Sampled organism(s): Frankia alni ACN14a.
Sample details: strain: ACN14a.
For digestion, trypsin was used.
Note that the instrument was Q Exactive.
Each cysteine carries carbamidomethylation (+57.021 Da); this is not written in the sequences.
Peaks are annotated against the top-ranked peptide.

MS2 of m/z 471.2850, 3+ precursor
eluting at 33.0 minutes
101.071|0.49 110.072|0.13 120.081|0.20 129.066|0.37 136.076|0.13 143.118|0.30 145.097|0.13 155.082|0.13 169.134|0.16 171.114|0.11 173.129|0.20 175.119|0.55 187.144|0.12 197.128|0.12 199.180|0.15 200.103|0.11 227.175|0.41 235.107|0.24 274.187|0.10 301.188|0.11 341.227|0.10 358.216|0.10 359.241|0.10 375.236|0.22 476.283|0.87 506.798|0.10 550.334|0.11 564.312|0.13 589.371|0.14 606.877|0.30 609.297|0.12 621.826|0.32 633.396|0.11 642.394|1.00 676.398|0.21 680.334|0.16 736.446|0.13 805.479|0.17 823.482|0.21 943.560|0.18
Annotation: 101.071 a2, 129.066 b2, 143.118 internal VA-CO, 169.134 internal PV-CO, 171.114 internal VA, 175.119 y1, 197.128 internal PV, 200.103 b3, 274.187 y2, 375.236 y3, 476.283 y4, 550.334 y10(2+), 589.371 y5, 606.877 y11(2+), 633.396 y12-H2O(2+), 642.394 y12(2+), 676.398 y6, 736.446 b8, 823.482 b9, 943.560 y9
Candidate: GAALRPVASITTVR
Assignment confidence: confident, 99%
Elemental formula: C61H110N20O18
Monoisotopic mass: 1410.8307 Da
Bond coverage: 10 of 13
Protein's organism: Frankia alni
Observed mass: 1410.833 Da
Residues whose order the peaks leave open: G1-A2, P6-A8